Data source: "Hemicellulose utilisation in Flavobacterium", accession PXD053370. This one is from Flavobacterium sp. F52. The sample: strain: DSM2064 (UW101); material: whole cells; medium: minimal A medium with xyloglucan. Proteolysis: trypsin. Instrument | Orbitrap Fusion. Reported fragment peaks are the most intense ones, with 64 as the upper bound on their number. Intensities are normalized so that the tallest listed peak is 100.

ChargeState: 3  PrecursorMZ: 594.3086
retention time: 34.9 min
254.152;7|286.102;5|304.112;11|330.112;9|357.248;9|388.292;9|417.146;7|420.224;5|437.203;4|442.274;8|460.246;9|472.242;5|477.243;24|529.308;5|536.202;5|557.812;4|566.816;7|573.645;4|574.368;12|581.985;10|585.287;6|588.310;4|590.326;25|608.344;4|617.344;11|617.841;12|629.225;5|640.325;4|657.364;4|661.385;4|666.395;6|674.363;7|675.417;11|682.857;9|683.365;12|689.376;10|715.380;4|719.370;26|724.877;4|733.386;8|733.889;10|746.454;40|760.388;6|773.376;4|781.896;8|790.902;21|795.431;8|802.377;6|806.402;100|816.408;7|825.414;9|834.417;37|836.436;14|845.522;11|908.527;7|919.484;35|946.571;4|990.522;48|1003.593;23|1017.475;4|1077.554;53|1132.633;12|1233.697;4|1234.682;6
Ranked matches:
* LSDTMTEGTVATWLKK [confident]
Modified residues: none; Formula: C78H129N19O26S; Precursor mass error: -2.1 ppm; Intensity explained: 37%; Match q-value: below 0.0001; Neutral mass: 1779.904 Da; Residues whose order the peaks leave open: L14-K16
Fragment assignments:
254.152;7 = n/a|286.102;5 = internal SDT-H2O|304.112;11 = internal SDT|330.112;9 = n/a|357.248;9 = n/a|388.292;9 = y3|417.146;7 = n/a|420.224;5 = n/a|437.203;4 = n/a|442.274;8 = n/a|460.246;9 = n/a|472.242;5 = n/a|477.243;24 = n/a|529.308;5 = internal TWLK|536.202;5 = n/a|557.812;4 = y10-H2O^2+|566.816;7 = y10^2+|573.645;4 = n/a|574.368;12 = y4|581.985;10 = n/a|585.287;6 = n/a|588.310;4 = precursor-H2O^3+|590.326;25 = n/a|608.344;4 = y11-H2O^2+|617.344;11 = y11^2+|617.841;12 = y11^2+ M+1|629.225;5 = n/a|640.325;4 = n/a|657.364;4 = n/a|661.385;4 = n/a|666.395;6 = n/a|674.363;7 = n/a|675.417;11 = y5|682.857;9 = y12^2+|683.365;12 = y12^2+ M+1|689.376;10 = n/a|715.380;4 = n/a|719.370;26 = n/a|724.877;4 = y13-NH3^2+|733.386;8 = y13^2+|733.889;10 = y13^2+ M+1|746.454;40 = y6|760.388;6 = n/a|773.376;4 = n/a|781.896;8 = y14-H2O^2+|790.902;21 = y14^2+|795.431;8 = n/a|802.377;6 = n/a|806.402;100 = n/a|816.408;7 = n/a|825.414;9 = y15-H2O^2+|834.417;37 = y15^2+|836.436;14 = n/a|845.522;11 = y7|908.527;7 = n/a|919.484;35 = n/a|946.571;4 = y8|990.522;48 = n/a|1003.593;23 = y9|1017.475;4 = n/a|1077.554;53 = n/a|1132.633;12 = y10|1233.697;4 = n/a|1234.682;6 = n/a